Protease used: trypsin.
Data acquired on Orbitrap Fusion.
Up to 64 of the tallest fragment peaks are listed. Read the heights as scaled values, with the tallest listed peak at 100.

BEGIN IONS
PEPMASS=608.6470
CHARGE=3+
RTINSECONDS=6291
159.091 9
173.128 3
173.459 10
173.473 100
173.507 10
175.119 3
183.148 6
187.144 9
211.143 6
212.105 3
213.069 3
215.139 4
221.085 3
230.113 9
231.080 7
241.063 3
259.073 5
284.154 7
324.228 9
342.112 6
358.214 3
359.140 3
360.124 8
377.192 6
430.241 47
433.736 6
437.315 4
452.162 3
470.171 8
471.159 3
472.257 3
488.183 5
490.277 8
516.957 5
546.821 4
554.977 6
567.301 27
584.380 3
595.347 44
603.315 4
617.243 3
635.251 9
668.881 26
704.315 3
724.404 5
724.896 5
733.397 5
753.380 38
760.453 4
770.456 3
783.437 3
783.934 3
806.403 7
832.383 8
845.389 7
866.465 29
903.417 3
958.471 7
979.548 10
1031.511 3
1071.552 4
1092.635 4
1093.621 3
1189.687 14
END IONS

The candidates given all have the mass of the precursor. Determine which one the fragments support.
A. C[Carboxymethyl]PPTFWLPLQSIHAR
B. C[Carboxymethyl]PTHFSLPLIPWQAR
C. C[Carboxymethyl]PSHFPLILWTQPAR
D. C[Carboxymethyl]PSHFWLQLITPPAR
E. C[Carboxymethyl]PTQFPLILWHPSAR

E
Matched ions (b and y): 4 for A, 4 for B, 3 for C, 3 for D and 23 for E.

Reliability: very strong, 99%
Identified fragments: y1 at 175.12 | y4 at 430.24 | y5 at 567.30 | y5^2+ at 284.15 | y6 at 753.38 | y6^2+ at 377.19 | y7 at 866.47 | y7^2+ at 433.74 | y8 at 979.55 | y8^2+ at 490.28 | y9 at 1092.64 | y9^2+ at 546.82 | y10 at 1189.69 | y10^2+ at 595.35 | y11^2+ at 668.88 | y13^2+ at 783.44 | y14^3+ at 554.98 | b2 at 259.07 | b3 at 360.12 | b4 at 488.18 | b5 at 635.25 | b7 at 845.39 | b8 at 958.47 | b9 at 1071.55 | y12-NH3^2+ at 724.40 | b2-H2O at 241.06 | b3-H2O at 342.11 | b4-H2O at 470.17 | b4-NH3 at 471.16 | b5-H2O at 617.24 | a2 at 231.08 | internal PL-CO at 183.15 | internal PL at 211.14 | internal TQ-H2O at 212.11 | internal TQ at 230.11 | internal PLI at 324.23 | internal FPL at 358.21 | internal PLIL at 437.32 | internal PLILWH at 760.45 | immonium W at 159.09 | y13^2+ isotope at 783.93